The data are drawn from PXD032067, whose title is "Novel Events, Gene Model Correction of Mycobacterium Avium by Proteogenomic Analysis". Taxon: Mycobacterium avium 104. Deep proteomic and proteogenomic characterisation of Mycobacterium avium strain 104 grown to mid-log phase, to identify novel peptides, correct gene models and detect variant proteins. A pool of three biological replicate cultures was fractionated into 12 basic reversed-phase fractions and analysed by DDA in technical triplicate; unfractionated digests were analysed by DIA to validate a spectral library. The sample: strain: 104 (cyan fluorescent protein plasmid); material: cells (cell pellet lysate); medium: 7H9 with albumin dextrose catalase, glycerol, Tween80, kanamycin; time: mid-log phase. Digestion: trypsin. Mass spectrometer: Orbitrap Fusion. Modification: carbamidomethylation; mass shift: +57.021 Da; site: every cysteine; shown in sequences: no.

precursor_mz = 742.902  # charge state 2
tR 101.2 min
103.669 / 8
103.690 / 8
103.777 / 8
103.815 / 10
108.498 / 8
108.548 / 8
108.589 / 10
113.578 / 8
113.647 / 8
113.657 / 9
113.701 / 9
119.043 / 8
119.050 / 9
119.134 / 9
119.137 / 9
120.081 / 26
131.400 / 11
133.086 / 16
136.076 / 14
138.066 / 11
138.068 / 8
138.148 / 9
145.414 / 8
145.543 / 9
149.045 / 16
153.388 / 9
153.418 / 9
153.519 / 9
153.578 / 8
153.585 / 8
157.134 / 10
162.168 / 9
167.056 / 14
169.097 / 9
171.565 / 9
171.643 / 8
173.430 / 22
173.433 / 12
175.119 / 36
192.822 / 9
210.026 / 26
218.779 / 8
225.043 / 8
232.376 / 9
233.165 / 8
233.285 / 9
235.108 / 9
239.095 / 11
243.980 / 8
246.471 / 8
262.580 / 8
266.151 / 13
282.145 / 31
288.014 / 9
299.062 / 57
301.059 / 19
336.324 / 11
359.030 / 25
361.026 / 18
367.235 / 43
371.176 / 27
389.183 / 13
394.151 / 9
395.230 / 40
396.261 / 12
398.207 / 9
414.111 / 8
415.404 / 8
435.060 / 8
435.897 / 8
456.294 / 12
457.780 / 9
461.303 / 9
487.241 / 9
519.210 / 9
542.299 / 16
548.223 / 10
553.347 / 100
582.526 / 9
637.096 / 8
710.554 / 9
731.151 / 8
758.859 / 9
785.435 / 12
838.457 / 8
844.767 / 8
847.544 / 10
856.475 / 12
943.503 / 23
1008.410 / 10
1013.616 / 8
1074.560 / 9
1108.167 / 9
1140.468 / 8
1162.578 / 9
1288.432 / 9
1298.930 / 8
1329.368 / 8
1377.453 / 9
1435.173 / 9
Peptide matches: {"(pyro)-QVALFSATMPPAIR": 0.99}
Elemental formula: C68H109N17O18S | Matched intensity: 29% | Cleavages seen: 8 of 13 | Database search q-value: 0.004 | Measured neutral mass: 1483.789 Da | Order not shown by the fragments: Q1-A3, T8-M9, P11-I13
Assigned peaks:
- immonium F, 120.08
- y1, 175.12
- int(PPA), 266.15
- b3, 282.15
- a4, 367.24
- b4, 395.23
- y4, 456.29
- b5, 542.30
- y5, 553.35
- y7, 785.44
- y8-H2O, 838.46
- y8, 856.48
- y9, 943.50